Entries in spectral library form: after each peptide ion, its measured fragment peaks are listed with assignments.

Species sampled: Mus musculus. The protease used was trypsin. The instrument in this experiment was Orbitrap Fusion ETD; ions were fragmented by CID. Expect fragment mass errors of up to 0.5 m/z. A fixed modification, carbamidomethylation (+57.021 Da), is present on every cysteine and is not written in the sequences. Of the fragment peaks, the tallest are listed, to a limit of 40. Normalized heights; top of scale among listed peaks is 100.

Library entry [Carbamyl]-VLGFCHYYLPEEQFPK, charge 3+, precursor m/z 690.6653
428.32	51	?
429.34	9	?
437.94	100	y7^2+
494.49	15	y8^2+
527.41	44	?
528.41	17	?
542.45	21	b8^2+
598.81	21	b9^2+
599.43	17	?
604.01	5	?
643.59	6	y15^3+
648.46	5	y5
650.37	4	?
672.91	16	?
673.53	20	?
676.47	9	?
682.04	34	?
713.51	5	?
777.49	4	y6
805.90	4	y12^2+
818.44	13	?
819.55	6	?
836.46	33	?
837.44	9	?
874.51	67	y7
875.49	22	y7 M+1
879.66	6	y13^2+
908.16	24	y14^2+
914.46	4	?
920.48	8	b7
934.54	4	?
935.53	57	?
936.53	23	?
964.77	27	y15^2+
965.69	4	?
987.63	6	y8
1083.55	32	b8
1084.51	16	b8 M+1
1196.58	37	b9
1197.58	20	b9 M+1
Confidence: fairly confident